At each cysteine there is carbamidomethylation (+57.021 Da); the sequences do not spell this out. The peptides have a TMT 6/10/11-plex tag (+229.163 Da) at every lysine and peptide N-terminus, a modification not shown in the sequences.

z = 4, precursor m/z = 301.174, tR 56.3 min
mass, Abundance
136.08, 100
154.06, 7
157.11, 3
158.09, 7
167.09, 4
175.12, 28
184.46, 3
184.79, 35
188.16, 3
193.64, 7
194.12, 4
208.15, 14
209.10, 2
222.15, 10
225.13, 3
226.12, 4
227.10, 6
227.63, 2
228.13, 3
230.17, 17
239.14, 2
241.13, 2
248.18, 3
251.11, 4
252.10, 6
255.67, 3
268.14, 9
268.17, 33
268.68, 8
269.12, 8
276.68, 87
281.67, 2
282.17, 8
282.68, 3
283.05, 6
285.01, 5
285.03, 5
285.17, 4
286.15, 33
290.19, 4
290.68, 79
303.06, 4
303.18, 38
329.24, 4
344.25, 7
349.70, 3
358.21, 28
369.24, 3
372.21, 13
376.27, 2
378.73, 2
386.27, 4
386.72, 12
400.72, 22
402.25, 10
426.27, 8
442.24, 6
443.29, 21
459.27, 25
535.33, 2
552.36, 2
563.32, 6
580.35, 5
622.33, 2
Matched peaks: 175.12 y1, 303.18 y2, 402.25 y3, 459.27 y4, 622.33 y5, 386.27 b1, 193.64 b1^2+, 443.29 b2, 222.15 b2^2+, 580.35 b3, 290.68 b3^2+, 194.12 b3^3+, 372.21 b4^2+, 400.72 b5^2+, 157.11 y1-18, 158.09 y1-17, 285.17 y2-18, 286.15 y2-17, 442.24 y4-17, 426.27 b2-17, 563.32 b3-17, 281.67 b3-18^2+, 282.17 b3-17^2+, 552.36 a3, 228.13 internal-VQ, 136.08 Y immonium, 230.17 cleaved tag
Suggested sequence: RGHYGVQR
ID confidence: 99%
Close rivals: n/a
PTMs: only the fixed ones | Chemical formula: C49[13C]4H85N18[15N]O13 | Monoisotopic mass: 1200.6679 Da | Share of listed intensity explained: 58% | Bond coverage: 7 of 7 | Organism: Homo sapiens | Residues whose order the peaks leave open: none

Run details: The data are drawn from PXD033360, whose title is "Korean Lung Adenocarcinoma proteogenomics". Sample from Homo sapiens. Conditions of this sample: material: lung tissue; clinical group: never-smoker lung adenocarcinoma without EGFR or ALK alteration; extract: tryptic peptides, high-pH reversed-phase fraction, global proteome; fraction: 8. Peptides were generated by digestion with trypsin. Instrument: Q Exactive (fragmentation by HCD).